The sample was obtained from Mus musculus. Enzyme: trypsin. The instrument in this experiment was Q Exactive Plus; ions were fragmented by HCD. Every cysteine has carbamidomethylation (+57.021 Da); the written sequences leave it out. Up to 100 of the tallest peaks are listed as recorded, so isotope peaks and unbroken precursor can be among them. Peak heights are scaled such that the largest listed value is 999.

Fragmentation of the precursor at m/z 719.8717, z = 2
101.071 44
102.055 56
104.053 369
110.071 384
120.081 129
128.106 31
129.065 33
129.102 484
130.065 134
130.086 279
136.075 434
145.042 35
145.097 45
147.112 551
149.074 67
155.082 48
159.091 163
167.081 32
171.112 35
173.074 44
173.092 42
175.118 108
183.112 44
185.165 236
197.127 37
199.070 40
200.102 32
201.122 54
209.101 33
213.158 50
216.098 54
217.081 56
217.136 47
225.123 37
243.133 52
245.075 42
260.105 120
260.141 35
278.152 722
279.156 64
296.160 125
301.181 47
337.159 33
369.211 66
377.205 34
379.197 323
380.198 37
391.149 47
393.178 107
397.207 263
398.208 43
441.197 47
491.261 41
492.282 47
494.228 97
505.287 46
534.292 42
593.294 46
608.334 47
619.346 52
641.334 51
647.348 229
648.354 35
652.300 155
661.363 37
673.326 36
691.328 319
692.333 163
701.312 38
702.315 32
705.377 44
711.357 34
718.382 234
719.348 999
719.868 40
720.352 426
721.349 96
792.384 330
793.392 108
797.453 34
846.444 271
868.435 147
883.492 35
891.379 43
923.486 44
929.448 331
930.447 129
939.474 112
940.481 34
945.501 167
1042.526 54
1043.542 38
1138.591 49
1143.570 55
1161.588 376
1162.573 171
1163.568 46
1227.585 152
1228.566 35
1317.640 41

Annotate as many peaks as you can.
y1 +K	147.112
y2 +M	278.152
y3 +D	393.178
y4 +T	494.228
y5 +V	593.294
y7 +AQ	792.384
y8 +H	929.448
y9 +L	1042.526
y10 +T	1143.570
b2 +(-17.03)-QI	225.123
b3 +A	296.160
b4 +T	397.207
b6 +LH	647.348
b8 +AQ	846.444
b11 +VTD	1161.588
y1-18	129.102
y1-17	130.086
y2-18	260.141
b4-18	379.197
b5-18	492.282
a2	197.127
a4	369.211
precursor-17^2	711.357
precursor^2	719.868
internal AT-28	145.097
internal AT-18	155.082
internal AT	173.092
internal VT-18	183.112
internal TD-18	199.070
internal AQ	200.102
internal VT	201.122
internal HA	209.101
internal TD	217.081
internal HAQ	337.159
immonium Q	101.071
immonium M	104.053
immonium H	110.071
y2 isotope	279.156
b4-18 isotope	380.198
b4 isotope	398.208
b6 isotope	648.354
y7 isotope	793.392
y8 isotope	930.447

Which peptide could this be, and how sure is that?
#1 (-17.03)-QIATLHAQVTDMK	99%

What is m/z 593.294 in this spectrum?
Peak m/z 593.294 -> y5: the last 5 residues (VTDMK), charge 1+.

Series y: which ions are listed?
y1, y2, y3, y4, y5, y7, y8, y9 and y10.